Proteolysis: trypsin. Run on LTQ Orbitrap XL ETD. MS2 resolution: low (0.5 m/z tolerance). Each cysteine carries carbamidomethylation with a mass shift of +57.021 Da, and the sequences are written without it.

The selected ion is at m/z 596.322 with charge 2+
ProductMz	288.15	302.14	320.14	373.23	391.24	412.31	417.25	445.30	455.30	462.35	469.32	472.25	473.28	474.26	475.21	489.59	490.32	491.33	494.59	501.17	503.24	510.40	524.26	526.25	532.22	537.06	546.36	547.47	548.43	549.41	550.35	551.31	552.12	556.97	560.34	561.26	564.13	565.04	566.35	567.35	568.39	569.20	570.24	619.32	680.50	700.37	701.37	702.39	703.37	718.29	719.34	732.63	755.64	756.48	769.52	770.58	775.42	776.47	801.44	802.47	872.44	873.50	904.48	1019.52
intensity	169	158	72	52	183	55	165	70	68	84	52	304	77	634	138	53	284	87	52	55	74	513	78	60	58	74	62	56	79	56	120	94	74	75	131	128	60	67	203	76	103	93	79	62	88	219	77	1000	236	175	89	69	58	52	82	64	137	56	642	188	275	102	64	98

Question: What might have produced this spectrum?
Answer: {"ATFAVDLGEIR": "confident"}

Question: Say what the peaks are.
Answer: [(702.39, "y6"), (801.44, "y7"), (474.26, "y4"), (510.40, "y9^2+"), (472.25, "b5-H2O"), (490.32, "b5"), (872.44, "y8"), (703.37, "y6 iso1"), (700.37, "b7-H2O"), (802.47, "y7 iso1"), (391.24, "b4"), (718.29, "b7"), (288.15, "y2"), (417.25, "y3"), (302.14, "b3-H2O"), (475.21, "y4 iso1"), (775.42, "b8"), (873.50, "y8 iso1"), (1019.52, "y9"), (719.34, "b7 iso1"), (491.33, "b5 iso1"), (701.37, "b7-H2O iso1"), (473.28, "b5-H2O iso1"), (320.14, "b3"), (904.48, "b9"), (776.47, "b8 iso1"), (373.23, "b4-H2O")]

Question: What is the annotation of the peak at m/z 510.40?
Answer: m/z 510.40: y9^2+, the last 9 residues (FAVDLGEIR), charge 2+.

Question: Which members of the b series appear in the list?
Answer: b3, b4, b5, b7, b8 and b9.

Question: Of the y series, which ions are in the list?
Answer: y2, y3, y4, y6, y7, y8 and y9.

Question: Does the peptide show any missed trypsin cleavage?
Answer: Missed cleavages: none.